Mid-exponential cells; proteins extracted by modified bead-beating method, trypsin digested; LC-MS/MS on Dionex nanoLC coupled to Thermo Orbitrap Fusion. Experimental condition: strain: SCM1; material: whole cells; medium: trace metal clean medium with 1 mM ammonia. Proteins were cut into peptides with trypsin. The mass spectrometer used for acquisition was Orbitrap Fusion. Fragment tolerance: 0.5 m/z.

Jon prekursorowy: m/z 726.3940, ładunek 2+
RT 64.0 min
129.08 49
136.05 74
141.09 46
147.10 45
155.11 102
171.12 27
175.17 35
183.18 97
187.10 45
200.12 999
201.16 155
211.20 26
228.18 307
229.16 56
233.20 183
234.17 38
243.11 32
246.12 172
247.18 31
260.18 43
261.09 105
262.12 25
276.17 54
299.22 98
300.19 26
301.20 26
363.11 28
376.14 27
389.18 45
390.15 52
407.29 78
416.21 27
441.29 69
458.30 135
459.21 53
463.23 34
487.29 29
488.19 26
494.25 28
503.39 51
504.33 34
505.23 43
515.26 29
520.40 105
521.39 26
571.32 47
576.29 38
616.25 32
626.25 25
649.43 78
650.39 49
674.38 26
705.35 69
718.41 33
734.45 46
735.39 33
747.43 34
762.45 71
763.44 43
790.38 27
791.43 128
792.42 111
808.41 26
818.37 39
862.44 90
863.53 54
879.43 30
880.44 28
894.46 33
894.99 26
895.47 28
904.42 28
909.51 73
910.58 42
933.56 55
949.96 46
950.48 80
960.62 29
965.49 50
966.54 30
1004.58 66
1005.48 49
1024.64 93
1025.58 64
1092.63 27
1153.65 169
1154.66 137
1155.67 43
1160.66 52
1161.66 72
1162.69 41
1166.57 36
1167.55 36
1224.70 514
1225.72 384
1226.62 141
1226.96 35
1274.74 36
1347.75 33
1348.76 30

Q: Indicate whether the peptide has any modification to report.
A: No reportable modification.

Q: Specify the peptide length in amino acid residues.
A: Number of residues: 12.

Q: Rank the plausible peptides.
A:
- NIAEDFIELFIK - very high

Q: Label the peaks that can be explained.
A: 147.10 = y1+ | 260.18 = y2+ | 407.29 = y3+ | 520.40 = y4+ | 649.43 = y5+ | 762.45 = y6+ | 909.51 = y7+ | 1024.64 = y8+ | 1153.65 = y9+ | 1224.70 = y10+ | 228.18 = b2+ | 299.22 = b3+ | 503.39 = y4-NH3+ | 211.20 = b2-NH3+ | 200.12 = a2+ | 515.26 = a5+ | 521.39 = y4+ isotope | 763.44 = y6+ isotope | 910.58 = y7+ isotope | 1025.58 = y8+ isotope | 1154.66 = y9+ isotope | 1225.72 = y10+ isotope